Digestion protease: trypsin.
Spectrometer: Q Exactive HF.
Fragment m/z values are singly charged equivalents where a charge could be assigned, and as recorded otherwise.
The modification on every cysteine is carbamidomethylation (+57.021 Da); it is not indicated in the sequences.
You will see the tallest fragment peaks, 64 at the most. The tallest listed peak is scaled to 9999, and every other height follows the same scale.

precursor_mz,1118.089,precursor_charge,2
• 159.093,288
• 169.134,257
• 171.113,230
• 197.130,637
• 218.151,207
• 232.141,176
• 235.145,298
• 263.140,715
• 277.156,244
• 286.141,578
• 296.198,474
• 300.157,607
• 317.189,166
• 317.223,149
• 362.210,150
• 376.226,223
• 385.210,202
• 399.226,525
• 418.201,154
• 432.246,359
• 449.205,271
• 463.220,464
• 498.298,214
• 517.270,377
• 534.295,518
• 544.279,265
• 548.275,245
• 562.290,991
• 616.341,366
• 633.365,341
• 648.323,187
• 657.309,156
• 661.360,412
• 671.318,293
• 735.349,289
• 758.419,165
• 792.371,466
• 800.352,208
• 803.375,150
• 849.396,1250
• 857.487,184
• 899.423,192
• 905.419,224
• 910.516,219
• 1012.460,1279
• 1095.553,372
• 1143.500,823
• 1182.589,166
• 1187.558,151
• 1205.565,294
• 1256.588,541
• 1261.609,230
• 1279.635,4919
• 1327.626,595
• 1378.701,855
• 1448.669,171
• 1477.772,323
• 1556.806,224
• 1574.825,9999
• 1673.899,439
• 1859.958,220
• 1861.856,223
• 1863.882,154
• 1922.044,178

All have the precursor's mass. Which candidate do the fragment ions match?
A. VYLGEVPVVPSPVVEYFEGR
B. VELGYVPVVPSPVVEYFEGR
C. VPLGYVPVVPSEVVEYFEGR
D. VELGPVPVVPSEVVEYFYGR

Option A: VYLGEVPVVPSPVVEYFEGR. Matched b and y ion counts: 18 for A, 16 for B, 5 for C and 2 for D.

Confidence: confident
Matched peaks:
169.134 → internal VP-CO
171.113 → internal LG
197.130 → internal VP
232.141 → y2+
235.145 → a2+
263.140 → b2+
277.156 → internal YL
286.141 → internal GEV
296.198 → internal VPV
300.157 → internal LGE
376.226 → b3+
399.226 → internal LGEV
463.220 → internal YLGE
534.295 → a5+
544.279 → b5-H2O+
562.290 → b5+
633.365 → a6+
661.360 → b6+
671.318 → y5+
758.419 → b7+
800.352 → y6+
857.487 → b8+
899.423 → y7+
1095.553 → y9+
1182.589 → y10+
1279.635 → y11+
1378.701 → y12+
1477.772 → y13+
1556.806 → y14-H2O+
1574.825 → y14+
1673.899 → y15+
1859.958 → y17+